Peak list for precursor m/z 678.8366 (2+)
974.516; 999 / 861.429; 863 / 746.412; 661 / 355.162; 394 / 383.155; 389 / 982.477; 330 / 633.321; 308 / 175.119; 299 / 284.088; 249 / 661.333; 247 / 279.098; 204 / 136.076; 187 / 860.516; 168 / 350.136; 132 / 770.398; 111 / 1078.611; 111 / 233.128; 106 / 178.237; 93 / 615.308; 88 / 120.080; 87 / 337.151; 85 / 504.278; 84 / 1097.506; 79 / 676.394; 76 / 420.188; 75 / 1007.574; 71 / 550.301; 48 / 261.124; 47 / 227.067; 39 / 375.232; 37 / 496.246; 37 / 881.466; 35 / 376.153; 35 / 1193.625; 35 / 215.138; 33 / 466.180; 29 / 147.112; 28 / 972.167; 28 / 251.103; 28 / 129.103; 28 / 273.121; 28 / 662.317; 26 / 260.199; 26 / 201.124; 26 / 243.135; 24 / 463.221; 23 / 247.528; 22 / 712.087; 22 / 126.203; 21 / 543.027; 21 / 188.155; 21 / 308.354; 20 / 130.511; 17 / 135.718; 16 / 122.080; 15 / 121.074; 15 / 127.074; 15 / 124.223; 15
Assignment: EN[Ammonia-loss]GVLDIEETVR
Conf.: more likely than not, 70%
Could also be: none of these [less likely, 30%]
Ion assignments: {"y8": 974.516, "y7": 861.429, "y6": 746.412, "a4": 355.162, "b4": 383.155, "y5": 633.321, "y1": 175.119, "b3": 284.088, "y5-H2O": 615.308, "y4": 504.278, "b2": 227.067, "y3": 375.232, "b5": 496.246, "internal-IE-CO": 215.138, "internal-TV": 201.124, "internal-IE": 243.135}

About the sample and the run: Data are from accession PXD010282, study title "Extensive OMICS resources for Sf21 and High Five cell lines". The study's record names Spodoptera frugiperda and Trichoplusia ni. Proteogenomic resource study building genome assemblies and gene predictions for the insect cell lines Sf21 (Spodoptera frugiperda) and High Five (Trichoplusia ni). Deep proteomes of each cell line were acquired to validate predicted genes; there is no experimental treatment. Sample details: strain: High Five; material: cells; extract: tryptic peptides, high pH reversed-phase prefractionated; method: MaxQuant Andromeda peak list, HCD FTMS. The digest was prepared with trypsin. Charge deconvolution was applied to those fragments whose charge was readable.